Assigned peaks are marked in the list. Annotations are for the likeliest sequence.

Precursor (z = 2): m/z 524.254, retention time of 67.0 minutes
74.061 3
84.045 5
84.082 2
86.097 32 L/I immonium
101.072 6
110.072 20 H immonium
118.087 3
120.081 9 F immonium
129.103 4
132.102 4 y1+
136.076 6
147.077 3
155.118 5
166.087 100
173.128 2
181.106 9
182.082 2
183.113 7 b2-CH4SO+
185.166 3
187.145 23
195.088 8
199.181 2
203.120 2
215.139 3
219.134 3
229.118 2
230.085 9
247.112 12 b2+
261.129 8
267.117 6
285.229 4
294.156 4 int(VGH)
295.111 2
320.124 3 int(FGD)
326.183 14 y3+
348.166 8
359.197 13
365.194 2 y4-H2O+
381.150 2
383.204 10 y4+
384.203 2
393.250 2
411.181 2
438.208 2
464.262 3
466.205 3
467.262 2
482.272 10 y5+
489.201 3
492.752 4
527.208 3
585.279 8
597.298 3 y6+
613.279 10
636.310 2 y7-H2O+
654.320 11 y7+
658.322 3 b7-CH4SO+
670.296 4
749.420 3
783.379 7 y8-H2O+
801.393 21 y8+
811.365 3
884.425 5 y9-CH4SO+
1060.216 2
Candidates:
1. VM[Oxidation]FGDVGHGL 0.99
Modified residues: oxidation on M2; Molecular formula: C46H70N12O14S; Theoretical neutral mass: 1046.4855 Da; Intensity explained: 37%; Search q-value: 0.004; Species: Homo sapiens; Order taken from the database: V1-M2, H8-G9

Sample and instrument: The sample is from Homo sapiens. Sample conditions: extract: MHC class I immunoprecipitated peptides. The workflow contained no protease digestion step. The data come from orbitrap.